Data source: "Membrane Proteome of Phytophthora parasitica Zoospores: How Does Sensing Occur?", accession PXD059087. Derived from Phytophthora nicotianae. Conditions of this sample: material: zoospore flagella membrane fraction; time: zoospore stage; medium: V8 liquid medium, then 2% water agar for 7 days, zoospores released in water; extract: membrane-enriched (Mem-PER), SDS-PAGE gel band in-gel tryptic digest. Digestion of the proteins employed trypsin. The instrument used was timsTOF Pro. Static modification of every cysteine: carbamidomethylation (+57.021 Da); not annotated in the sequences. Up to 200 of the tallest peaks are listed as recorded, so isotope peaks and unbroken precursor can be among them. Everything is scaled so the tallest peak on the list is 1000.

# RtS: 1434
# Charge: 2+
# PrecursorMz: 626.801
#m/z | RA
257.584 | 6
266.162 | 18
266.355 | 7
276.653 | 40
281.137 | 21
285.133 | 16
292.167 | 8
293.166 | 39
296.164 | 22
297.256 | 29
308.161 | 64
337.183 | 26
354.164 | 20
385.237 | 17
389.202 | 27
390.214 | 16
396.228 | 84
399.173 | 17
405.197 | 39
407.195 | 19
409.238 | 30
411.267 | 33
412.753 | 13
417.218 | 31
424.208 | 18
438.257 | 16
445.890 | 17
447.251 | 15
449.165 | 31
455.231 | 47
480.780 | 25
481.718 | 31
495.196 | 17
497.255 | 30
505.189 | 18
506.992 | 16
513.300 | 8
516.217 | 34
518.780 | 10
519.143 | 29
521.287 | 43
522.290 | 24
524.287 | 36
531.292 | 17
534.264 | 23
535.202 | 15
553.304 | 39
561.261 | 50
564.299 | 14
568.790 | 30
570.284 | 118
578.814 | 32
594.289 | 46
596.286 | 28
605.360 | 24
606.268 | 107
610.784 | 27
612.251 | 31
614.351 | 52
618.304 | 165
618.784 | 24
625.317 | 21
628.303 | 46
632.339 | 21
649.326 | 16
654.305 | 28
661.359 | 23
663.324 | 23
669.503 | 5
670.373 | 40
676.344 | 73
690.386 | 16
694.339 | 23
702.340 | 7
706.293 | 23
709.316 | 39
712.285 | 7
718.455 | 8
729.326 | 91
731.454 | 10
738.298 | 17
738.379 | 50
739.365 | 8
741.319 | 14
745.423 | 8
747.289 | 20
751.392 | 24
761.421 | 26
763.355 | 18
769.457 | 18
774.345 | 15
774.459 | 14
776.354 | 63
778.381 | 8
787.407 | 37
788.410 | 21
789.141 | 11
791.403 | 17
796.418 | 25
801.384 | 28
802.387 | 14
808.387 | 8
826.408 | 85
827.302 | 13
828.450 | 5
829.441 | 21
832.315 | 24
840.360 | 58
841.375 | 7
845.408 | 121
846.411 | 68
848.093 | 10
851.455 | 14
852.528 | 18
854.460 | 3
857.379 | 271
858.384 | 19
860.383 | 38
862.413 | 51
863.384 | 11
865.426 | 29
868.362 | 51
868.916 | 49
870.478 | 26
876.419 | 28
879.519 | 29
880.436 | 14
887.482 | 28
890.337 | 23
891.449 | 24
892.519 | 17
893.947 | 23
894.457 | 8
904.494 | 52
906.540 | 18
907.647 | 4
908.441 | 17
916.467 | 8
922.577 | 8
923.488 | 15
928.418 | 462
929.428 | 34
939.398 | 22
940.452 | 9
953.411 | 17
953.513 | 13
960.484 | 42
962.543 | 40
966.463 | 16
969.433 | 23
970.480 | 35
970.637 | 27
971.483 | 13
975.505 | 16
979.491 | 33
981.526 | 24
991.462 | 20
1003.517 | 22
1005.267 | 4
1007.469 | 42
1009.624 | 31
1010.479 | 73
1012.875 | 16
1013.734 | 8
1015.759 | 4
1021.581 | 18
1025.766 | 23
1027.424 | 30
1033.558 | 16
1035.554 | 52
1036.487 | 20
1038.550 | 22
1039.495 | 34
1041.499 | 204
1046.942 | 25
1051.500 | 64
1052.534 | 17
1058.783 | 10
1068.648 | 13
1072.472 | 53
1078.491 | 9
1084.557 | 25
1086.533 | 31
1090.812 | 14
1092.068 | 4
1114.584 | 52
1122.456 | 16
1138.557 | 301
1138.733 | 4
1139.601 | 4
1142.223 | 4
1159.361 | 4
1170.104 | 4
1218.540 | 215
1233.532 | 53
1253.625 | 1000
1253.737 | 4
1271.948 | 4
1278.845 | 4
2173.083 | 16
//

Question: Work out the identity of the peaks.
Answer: 308.161: b3-NH3, 396.228: b4, 524.287: b5, 561.261: y9-NH3++, 596.286: y4-H2O, 712.285: y5-NH3, 729.326: y5, 840.360: y6-NH3, 857.379: y6, 858.384: y6 iso1, 928.418: y7, 929.428: y7 iso1, 1041.499: y8, 1078.491: b9, 1138.557: y9

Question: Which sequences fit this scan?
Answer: NPLAQDFEYR (99%)

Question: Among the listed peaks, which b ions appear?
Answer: b4, b5 and b9.

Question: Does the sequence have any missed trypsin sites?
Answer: No.